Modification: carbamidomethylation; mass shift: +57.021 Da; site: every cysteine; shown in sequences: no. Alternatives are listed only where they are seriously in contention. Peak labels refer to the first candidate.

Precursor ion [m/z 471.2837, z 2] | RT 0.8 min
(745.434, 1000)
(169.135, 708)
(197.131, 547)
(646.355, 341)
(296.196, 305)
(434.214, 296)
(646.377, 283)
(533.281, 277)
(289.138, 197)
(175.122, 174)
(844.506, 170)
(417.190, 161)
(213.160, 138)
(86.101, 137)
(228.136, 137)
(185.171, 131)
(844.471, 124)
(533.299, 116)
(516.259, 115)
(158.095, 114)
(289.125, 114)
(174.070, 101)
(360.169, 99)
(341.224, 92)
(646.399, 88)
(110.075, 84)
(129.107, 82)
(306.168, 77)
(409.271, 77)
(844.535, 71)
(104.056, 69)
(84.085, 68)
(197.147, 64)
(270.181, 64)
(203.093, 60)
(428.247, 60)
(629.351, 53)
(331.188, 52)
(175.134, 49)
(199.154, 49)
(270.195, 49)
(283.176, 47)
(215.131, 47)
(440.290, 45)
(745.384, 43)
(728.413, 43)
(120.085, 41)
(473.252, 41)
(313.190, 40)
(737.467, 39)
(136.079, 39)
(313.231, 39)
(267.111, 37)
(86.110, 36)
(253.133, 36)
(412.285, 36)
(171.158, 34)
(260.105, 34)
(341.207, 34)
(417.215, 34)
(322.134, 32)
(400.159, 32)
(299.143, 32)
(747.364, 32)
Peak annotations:
* 158.095 = y1-NH3
* 169.135 = a2
* 175.122 = y1
* 197.131 = b2
* 213.160 = int(VL)
* 228.136 = int(VGA)
* 260.105 = int(GAM)
* 270.181 = int(LVG)
* 289.138 = y2-NH3
* 296.196 = b3
* 306.168 = y2
* 360.169 = y3-NH3
* 409.271 = b4
* 417.190 = y4-NH3
* 434.214 = y4
* 516.259 = y5-NH3
* 533.281 = y5
* 629.351 = y6-NH3
* 646.377 = y6
* 728.413 = y7-NH3
* 745.434 = y7
* 844.506 = y8
Candidates, best first:
* PVVLVGAMR - very strong, 99%
PTMs: none; Molecular formula: C42H76N12O10S; Calculated monoisotopic mass: 940.5528 Da; Error: +0.0 ppm; Protein match: Probable L-asparaginase (ansA, O25424); Position in protein: 114-122; Species: Helicobacter pylori; Neutral mass: 940.553 Da

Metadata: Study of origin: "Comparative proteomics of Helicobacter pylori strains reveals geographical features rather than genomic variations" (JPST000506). Experimental condition: organism: Helicobacter pylori. The peptides result from digestion with trypsin.